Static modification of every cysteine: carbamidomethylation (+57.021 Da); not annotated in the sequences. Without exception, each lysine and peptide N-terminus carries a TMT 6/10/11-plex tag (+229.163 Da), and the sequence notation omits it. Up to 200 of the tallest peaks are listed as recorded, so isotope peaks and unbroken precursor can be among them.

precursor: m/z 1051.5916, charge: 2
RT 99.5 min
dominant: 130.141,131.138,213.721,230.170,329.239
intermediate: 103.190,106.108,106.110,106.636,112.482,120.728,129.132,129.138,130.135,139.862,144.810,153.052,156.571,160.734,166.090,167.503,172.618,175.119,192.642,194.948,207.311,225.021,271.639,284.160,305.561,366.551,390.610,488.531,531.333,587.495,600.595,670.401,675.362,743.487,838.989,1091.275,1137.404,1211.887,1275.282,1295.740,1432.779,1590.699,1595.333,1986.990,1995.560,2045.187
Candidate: VTTVLLVDELDILCNR
How sure: 0.90
Not ruled out: none
Elemental formula: C89[13C]4H161N22[15N]O29S
Theoretical neutral mass: 2101.1656 Da
Mass error: +1.5 ppm
Cleavages seen: 5 of 15
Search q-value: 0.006
Protein: Origin recognition complex subunit 1 (Orc1, O16810)
Residues: 677-692
Protein's organism: Drosophila melanogaster
Neutral mass: 2101.169 Da
Stretches of unproven order: V4-L5, L6-D11, I12-N15
Peaks accounted for: 129.132 is reporter, 129.138 is reporter, 130.135 is reporter, 130.141 is reporter, 131.138 is reporter, 175.119 is y1, 230.170 is tag ion, 329.239 is b1, 531.333 is b3, 675.362 is y5, 743.487 is b5

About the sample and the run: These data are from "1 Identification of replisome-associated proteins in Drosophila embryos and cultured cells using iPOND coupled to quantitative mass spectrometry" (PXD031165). This one is from Drosophila melanogaster. The sample: material: whole embryos; time: 3-5 h after egg laying (post-MZT); extract: iPOND streptavidin pull-down of EdU-labelled nascent chromatin; multiplexed conditions: EdU pulse and thymidine chase replicates. Enzyme used for proteolysis: trypsin. Fragmentation | HCD.